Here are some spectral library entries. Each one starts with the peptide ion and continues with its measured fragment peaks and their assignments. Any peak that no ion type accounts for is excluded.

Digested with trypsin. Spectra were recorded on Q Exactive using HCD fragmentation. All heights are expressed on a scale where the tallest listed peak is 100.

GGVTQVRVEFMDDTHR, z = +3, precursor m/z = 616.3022
pico 120.081 intens. 58 Imm-F
pico 158.092 intens. 16 y1-NH3+
pico 175.119 intens. 100 y1+
pico 186.123 intens. 37 a3+
pico 214.119 intens. 21 b3+
pico 240.134 intens. 19 internal GVT-H2O
pico 258.146 intens. 11 internal GVT
pico 297.156 intens. 12 b4-H2O+
pico 312.182 intens. 10 y2+
pico 315.169 intens. 11 b4+
pico 413.224 intens. 64 y3+
pico 528.250 intens. 39 y4+
pico 643.275 intens. 27 y5+
pico 653.301 intens. 12 y10++
pico 702.836 intens. 20 y11++
pico 758.353 intens. 12 y12-NH3++
pico 766.866 intens. 20 y12++
pico 774.309 intens. 18 y6+
pico 817.390 intens. 57 y13++
pico 921.377 intens. 12 y7+
pico 926.511 intens. 11 b9+
Reliability: 99%

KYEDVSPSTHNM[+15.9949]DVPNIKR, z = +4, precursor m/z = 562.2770
pico 136.076 intens. 37 Imm-Y
pico 157.096 intens. 7 internal SP-CO
pico 158.092 intens. 2 y1-NH3+
pico 167.081 intens. 5 internal SP-H2O
pico 175.119 intens. 39 y1+
pico 185.092 intens. 4 internal SP
pico 187.107 intens. 12 internal VS
pico 212.102 intens. 15 internal PN
pico 215.103 intens. 3 internal DV
pico 217.082 intens. 3 internal ED-CO
pico 227.066 intens. 4 internal ED-H2O
pico 239.113 intens. 5 internal TH
pico 245.077 intens. 9 internal ED
pico 252.109 intens. 4 internal HN
pico 265.118 intens. 13 internal YE-CO
pico 274.156 intens. 4 b2-H2O+
pico 275.137 intens. 4 b2-NH3+
pico 286.187 intens. 5 y2-NH3+
pico 292.166 intens. 6 b2+
pico 293.113 intens. 7 internal YE
pico 305.687 intens. 4 y5-NH3++
pico 314.200 intens. 25 y5++
pico 325.186 intens. 6 internal PNI
pico 326.137 intens. 2 internal EDV-H2O
pico 344.145 intens. 4 internal EDV
pico 353.156 intens. 3 b6-NH3++
pico 363.735 intens. 4 y6++
pico 377.111 intens. 4 internal NM[+15.9949]D
pico 399.271 intens. 3 y3-NH3+
pico 403.198 intens. 4 b3-H2O+
pico 408.139 intens. 15 internal YED
pico 416.297 intens. 18 y3+
pico 421.208 intens. 7 b3+
pico 423.199 intens. 3 internal PSTH
pico 513.315 intens. 9 y4-NH3+
pico 514.171 intens. 5 internal HNM[+15.9949]D
pico 518.223 intens. 5 b4-H2O+
pico 519.209 intens. 6 b4-NH3+
pico 530.341 intens. 28 y4+
pico 536.234 intens. 24 b4+
pico 588.319 intens. 3 y10-CH4SO++
pico 607.307 intens. 4 a5+
pico 610.367 intens. 13 y5-NH3+
pico 617.293 intens. 4 b5-H2O+
pico 618.279 intens. 4 b5-NH3+
pico 620.313 intens. 5 y10++
pico 627.393 intens. 100 y5+
pico 629.791 intens. 3 b11++
pico 635.303 intens. 22 b5+
pico 704.324 intens. 4 b6-H2O+
pico 722.338 intens. 10 b6+
pico 726.462 intens. 16 y6+
pico 730.882 intens. 7 y13-CH4SO++
pico 760.818 intens. 4 b13++
pico 762.887 intens. 6 y13++
pico 841.486 intens. 5 y7+
pico 1038.567 intens. 10 y9-CH4SO+
pico 1102.562 intens. 3 y9+
Reliability: 99%

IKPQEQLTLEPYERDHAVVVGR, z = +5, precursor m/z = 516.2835
pico 136.076 intens. 52 Imm-Y
pico 158.092 intens. 8 y1-NH3+
pico 175.119 intens. 44 y1+
pico 232.140 intens. 8 y2+
pico 242.186 intens. 9 b2+
pico 331.209 intens. 16 y3+
pico 340.184 intens. 8 internal LEP
pico 355.160 intens. 17 internal PQE
pico 430.277 intens. 31 y4+
pico 466.580 intens. 12 y12+++
pico 529.345 intens. 20 y5+
pico 596.300 intens. 8 internal PQEQL
pico 600.377 intens. 8 y6+
pico 650.841 intens. 12 y11++
pico 690.857 intens. 11 y12-NH3++
pico 699.367 intens. 100 y12++
pico 737.440 intens. 13 y7+
pico 754.881 intens. 12 y13-H2O++
pico 763.887 intens. 20 y13++
pico 820.422 intens. 10 y14++
Reliability: 90%